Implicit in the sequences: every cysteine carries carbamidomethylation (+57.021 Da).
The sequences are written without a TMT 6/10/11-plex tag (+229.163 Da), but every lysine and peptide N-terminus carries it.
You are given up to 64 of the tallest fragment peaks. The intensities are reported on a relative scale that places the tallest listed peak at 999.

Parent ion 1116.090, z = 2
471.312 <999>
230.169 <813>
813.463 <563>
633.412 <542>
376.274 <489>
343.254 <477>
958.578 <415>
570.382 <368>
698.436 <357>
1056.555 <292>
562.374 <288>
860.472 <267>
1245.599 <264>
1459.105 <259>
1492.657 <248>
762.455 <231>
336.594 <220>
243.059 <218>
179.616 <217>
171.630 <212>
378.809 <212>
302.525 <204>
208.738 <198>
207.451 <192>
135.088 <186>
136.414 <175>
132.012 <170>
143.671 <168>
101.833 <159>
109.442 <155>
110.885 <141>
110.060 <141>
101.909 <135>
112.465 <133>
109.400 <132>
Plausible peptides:
  IQVQDNEGCPVEASVK	99%
Share of listed intensity explained: 57%
Cleavages seen: 11 of 15
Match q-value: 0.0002
Protein: Calponin-homology (CH) domain-containing protein (FLNA, A0ABI7VSR4)
Location: 709-724
Order taken from the database: N6-E7, G8-C9, P10-V11, S14-V15
Fragment matches:
471.312 <999> b2
230.169 <813> cleaved tag
813.463 <563> b5
633.412 <542> y4
376.274 <489> y1
343.254 <477> b1
958.578 <415> y7
570.382 <368> b3
698.436 <357> b4
1056.555 <292> b7
562.374 <288> y3
860.472 <267> unassigned
1245.599 <264> unassigned
1459.105 <259> unassigned
1492.657 <248> unassigned
762.455 <231> y5
336.594 <220> unassigned
243.059 <218> unassigned
179.616 <217> unassigned
171.630 <212> unassigned
378.809 <212> unassigned
302.525 <204> unassigned
208.738 <198> unassigned
207.451 <192> unassigned
135.088 <186> unassigned
136.414 <175> unassigned
132.012 <170> unassigned
143.671 <168> unassigned
101.833 <159> unassigned
109.442 <155> unassigned
110.885 <141> unassigned
110.060 <141> unassigned
101.909 <135> unassigned
112.465 <133> unassigned
109.400 <132> unassigned

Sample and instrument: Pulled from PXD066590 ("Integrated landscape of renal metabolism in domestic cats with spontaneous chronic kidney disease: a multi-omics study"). The sample was sourced from Felis catus. The sample: material: kidney cortex. Proteins were proteolysed with trypsin. The measurements were made on Orbitrap Fusion Lumos.